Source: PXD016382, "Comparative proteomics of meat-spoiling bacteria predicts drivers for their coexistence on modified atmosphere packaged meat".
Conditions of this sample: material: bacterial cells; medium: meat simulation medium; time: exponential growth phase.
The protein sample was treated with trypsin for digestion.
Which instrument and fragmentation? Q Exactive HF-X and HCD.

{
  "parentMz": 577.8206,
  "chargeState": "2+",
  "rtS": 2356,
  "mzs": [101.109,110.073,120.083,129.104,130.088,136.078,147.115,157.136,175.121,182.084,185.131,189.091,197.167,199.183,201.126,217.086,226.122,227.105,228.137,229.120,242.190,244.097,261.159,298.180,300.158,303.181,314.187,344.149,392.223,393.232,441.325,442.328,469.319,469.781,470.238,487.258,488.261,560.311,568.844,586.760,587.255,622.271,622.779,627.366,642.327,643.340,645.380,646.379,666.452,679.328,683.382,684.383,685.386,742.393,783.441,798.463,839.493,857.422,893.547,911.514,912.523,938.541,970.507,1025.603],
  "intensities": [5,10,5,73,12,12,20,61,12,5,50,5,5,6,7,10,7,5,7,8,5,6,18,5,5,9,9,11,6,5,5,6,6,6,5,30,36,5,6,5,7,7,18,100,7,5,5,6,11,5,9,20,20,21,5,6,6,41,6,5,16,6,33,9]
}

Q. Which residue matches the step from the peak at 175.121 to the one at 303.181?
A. The gap amounts to 128.060; the matching residue is glutamine (Q) at residue mass 128.059.

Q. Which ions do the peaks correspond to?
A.
mz,ion
175.121,y1 +R
303.181,y2 +Q
627.366,y5 +PQV
314.187,y5^2
742.393,y6 +D
857.422,y7 +D
970.507,y8 +L
185.131,b2 +AL
157.136,a2
344.149,LDD internal

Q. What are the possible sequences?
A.
#1 ALLDDPQVQR [0.99]